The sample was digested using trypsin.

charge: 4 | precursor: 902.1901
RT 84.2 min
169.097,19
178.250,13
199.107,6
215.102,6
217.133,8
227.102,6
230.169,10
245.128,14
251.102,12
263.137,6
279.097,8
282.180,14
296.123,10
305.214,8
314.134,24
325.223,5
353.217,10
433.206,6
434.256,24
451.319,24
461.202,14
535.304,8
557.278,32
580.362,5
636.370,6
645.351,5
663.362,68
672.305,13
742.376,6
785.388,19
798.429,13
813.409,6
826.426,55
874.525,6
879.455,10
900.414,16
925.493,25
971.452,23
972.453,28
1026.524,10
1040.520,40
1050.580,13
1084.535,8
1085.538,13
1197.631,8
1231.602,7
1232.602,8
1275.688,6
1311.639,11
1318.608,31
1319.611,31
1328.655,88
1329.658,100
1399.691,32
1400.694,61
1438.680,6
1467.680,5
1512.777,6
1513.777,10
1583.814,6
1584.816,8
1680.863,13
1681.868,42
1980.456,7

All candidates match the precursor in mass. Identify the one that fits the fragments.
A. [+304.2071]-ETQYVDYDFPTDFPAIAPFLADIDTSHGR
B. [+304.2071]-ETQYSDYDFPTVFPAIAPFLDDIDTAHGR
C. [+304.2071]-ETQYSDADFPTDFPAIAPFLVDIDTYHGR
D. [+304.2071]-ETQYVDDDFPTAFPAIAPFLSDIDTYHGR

[+304.2071]-ETQYVDYDFPTDFPAIAPFLADIDTSHGR (A).

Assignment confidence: 99%
Annotation:
- 1329.66: y12 iso1
- 1328.66: y12
- 663.36: b3
- 826.43: b4
- 1040.52: b6
- 1399.69: y13
- 557.28: y5
- 1319.61: b8 iso1
- 1318.61: b8
- 972.45: y9 iso1
- 925.49: b5
- 434.26: b1
- 314.13: internal PTD
- 971.45: y9
- 785.39: y7
- 169.10: internal PA
- 900.41: y8
- 282.18: internal PAI
- 245.13: internal FP
- 461.20: internal DFPT
- 1680.86: y16
- 672.31: y6
- 798.43: a4
- 251.10: internal DY-28
- 1311.64: y12-17
- 1513.78: y14 iso1
- 296.12: internal PTD-18
- 353.22: internal PAIA
- 1584.82: y15 iso1
- 1232.60: y11 iso1
- 279.10: internal DY
- 217.13: internal FP-28
- 305.21: intact tag
- 1084.54: y10
- 535.30: b2
- 1231.60: y11
- 1512.78: y14
- 1583.81: y15
- 199.11: internal PT
- 263.14: internal YV
- 215.10: internal VD
- 645.35: b3-18